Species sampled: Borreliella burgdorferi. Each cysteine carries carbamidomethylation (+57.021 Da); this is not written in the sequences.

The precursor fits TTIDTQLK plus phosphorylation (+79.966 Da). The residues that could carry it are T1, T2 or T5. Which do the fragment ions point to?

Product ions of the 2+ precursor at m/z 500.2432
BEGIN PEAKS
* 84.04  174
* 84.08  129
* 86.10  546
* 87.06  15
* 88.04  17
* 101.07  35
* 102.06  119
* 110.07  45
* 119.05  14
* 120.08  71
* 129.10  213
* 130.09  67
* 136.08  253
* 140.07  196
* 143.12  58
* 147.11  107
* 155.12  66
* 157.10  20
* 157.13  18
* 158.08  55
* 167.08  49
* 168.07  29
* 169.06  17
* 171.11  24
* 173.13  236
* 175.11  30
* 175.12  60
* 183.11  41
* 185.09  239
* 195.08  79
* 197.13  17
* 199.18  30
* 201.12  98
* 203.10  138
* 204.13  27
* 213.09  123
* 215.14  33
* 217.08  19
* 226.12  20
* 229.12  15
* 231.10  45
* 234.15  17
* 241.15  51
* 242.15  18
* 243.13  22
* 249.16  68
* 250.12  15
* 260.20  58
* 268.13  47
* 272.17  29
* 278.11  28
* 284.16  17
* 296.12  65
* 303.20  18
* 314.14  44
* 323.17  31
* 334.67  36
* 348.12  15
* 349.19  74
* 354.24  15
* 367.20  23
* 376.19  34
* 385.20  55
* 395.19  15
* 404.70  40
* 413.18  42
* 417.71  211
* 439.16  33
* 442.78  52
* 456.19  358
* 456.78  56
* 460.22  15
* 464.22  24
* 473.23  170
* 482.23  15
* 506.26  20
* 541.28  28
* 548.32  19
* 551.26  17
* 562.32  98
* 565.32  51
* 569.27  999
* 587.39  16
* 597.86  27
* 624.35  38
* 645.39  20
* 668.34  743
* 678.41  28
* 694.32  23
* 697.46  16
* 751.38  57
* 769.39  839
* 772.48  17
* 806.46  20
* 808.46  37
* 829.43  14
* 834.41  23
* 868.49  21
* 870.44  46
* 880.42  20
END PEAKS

Site assignment: T5 (TTIDT(+79.97)QLK). What is seen for b(2) at 203.10 and y(4) at 569.27 fits T5 and does not fit T2. Checked against b(2) at 203.10 and y(4) at 569.27: T5 fits, no fit for T1.

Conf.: highly likely
Ions assigned: 84.04 Imm-Q-NH3; 84.08 Imm-K-NH3; 86.10 Imm-L/I; 88.04 Imm-D; 101.07 Imm-Q; 129.10 y(1)-H2O; 130.09 y(1)-NH3; 147.11 y(1); 175.11 a(2); 185.09 b(2)-H2O; 203.10 b(2); 260.20 y(2); 551.26 y(4)-H2O; 569.27 y(4); 880.42 y(7)-H2O